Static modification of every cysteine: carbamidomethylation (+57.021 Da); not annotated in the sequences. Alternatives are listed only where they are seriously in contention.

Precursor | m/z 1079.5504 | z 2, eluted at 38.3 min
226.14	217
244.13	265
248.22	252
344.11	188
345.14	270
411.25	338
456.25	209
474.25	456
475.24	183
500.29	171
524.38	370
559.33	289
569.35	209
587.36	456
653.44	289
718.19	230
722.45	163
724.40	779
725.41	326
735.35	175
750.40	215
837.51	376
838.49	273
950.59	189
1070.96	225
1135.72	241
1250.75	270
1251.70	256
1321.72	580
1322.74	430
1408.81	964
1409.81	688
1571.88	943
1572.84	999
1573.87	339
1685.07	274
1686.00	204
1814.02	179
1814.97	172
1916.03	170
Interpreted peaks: y2 +TK = 248.22 | y3 +Y = 411.25 | y4 +L = 524.38 | y5 +E = 653.44 | y6 +A = 724.40 | y8 +LI = 950.59 | y10 +NA = 1135.72 | y11 +D = 1250.75 | y12 +A = 1321.72 | y13 +S = 1408.81 | y14 +Y = 1571.88 | y15 +I = 1685.07 | y16 +E = 1814.02 | b2 +DK = 244.13 | b3 +T = 345.14 | b4 +E = 474.25 | b5 +I = 587.36 | b6 +Y = 750.40 | b13^2 = 718.19 | b2-H2O = 226.14 | b4-H2O = 456.25 | b5-H2O = 569.35 | a5 = 559.33 | a6 = 722.45 | y7 or b7 = 837.51 | b4 M+1 = 475.24 | y6 M+1 = 725.41 | y11 M+1 = 1251.70 | y12 M+1 = 1322.74 | y13 M+1 = 1409.81 | y14 M+1 = 1572.84 | y15 M+1 = 1686.00 | y16 M+1 = 1814.97
Best candidate: DKTEIYSADNALIAELYTK [0.99]
Molecular formula: C96H152N22O34
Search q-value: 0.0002
Neutral mass: 2157.086 Da
Residues the ladder does not order: D1-K2, N10-A11, T18-K19

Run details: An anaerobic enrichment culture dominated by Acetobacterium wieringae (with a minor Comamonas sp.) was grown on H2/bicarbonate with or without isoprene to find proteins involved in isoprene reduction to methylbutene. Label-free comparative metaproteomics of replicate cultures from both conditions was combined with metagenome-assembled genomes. The sample: organism: enrichment culture (Acetobacterium wieringae and Comamonas sp.); material: cells; medium: H2/bicarbonate minimal medium; treatment: isoprene; time: 10 days. The proteins underwent trypsin digestion. Instrument: Orbitrap Fusion Lumos (fragmentation by HCD). Low-resolution MS/MS; allow 0.5 m/z on fragment masses.